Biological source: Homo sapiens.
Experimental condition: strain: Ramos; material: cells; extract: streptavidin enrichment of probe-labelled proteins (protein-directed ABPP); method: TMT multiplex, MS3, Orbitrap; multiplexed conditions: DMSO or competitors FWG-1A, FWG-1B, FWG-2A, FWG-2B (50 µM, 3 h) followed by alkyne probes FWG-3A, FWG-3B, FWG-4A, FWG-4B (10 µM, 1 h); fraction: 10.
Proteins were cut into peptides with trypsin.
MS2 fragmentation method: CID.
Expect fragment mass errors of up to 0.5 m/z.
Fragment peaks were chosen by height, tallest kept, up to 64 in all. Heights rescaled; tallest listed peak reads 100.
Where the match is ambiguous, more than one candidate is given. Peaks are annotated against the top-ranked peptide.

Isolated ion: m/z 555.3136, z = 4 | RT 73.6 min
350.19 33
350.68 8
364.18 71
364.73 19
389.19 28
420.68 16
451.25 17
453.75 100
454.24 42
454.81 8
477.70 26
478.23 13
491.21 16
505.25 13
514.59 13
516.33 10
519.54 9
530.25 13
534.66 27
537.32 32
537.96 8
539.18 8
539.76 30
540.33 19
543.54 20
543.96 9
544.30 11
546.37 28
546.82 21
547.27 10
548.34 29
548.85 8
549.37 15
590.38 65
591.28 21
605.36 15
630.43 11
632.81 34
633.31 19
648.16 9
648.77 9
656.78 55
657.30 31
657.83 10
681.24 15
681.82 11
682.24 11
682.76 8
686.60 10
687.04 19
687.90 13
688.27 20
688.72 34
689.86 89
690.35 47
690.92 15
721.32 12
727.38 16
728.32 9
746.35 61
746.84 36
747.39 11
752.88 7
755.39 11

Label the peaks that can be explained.
364.18: b3(2+) | 491.21: b1 | 539.76: y7(2+) | 590.38: b2 | 591.28: b2 iso1 | 632.81: y8(2+) | 656.78: b8(2+) | 689.86: y9(2+) | 721.32: b9(2+) | 727.38: b3 | 728.32: b3 iso1 | 746.35: y10(2+)

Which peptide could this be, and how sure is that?
(tmtpro)-WVHLNWGDEGLK(tmtpro)R
Assignment confidence: 0.99

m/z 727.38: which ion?
m/z 727.38 represents b3, namely the first 3 residues (WVH), charge 1+.

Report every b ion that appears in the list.
b1, b2, b3, b8 and b9.

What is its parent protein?
7SK snRNA methylphosphate capping enzyme (MEPCE, Q7L2J0), residues 586 to 598.